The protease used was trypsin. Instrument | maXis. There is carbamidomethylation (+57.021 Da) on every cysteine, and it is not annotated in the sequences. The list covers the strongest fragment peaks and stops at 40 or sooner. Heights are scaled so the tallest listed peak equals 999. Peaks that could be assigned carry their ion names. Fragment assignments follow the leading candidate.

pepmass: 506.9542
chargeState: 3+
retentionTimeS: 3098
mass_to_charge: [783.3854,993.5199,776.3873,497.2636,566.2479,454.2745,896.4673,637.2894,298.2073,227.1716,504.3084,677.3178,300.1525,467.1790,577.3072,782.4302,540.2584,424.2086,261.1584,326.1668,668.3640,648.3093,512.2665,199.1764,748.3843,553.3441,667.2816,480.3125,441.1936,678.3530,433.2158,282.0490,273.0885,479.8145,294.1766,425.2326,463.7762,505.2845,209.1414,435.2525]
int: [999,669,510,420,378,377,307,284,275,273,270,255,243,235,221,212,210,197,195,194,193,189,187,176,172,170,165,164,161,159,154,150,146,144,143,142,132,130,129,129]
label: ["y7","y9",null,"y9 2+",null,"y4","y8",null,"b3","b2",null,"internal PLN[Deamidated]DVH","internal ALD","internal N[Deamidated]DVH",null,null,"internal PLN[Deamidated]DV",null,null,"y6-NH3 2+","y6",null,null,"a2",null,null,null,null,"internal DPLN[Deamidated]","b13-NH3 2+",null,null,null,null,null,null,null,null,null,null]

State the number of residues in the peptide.
It has 14 residues.

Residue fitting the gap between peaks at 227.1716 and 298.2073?
Taking the difference yields 71.0357, in agreement with alanine (A), residue mass 71.0371.

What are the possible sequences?
1. LLALDPLN[Deamidated]DVHVAK (99%)